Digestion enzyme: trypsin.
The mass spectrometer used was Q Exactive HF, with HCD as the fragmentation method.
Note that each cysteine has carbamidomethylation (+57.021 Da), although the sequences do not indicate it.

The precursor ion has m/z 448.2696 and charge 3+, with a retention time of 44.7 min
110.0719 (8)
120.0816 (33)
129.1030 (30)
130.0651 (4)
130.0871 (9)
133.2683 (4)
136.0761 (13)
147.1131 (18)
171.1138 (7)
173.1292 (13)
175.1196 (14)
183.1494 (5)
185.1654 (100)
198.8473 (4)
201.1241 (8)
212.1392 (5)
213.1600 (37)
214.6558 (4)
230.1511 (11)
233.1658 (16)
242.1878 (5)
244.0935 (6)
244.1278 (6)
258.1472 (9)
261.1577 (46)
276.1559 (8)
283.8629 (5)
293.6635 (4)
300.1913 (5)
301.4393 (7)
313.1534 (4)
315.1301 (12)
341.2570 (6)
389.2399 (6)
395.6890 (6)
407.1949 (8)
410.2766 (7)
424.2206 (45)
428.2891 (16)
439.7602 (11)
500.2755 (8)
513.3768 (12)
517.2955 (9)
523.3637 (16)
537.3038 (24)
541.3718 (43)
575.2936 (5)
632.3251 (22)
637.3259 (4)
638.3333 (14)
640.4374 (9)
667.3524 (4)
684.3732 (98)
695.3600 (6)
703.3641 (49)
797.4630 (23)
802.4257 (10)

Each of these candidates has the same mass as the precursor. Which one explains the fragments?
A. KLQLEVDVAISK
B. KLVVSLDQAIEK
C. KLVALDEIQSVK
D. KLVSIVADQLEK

Best fit: D
A count of matched b and y ions gives 2 for A, 7 for B, 3 for C and 12 for D.

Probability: 0.99
Peak identities:
  129.1030 y1-H2O+
  130.0871 y1-NH3+
  147.1131 y1+
  242.1878 b2+
  258.1472 y2-H2O+
  276.1559 y2+
  300.1913 int(LVS)
  315.1301 int(ADQ)
  341.2570 b3+
  389.2399 y3+
  410.2766 b4-H2O+
  428.2891 b4+
  500.2755 y4-NH3+
  513.3768 a5+
  517.2955 y4+
  523.3637 b5-H2O+
  541.3718 b5+
  632.3251 y5+
  640.4374 b6+
  703.3641 y6+
  802.4257 y7+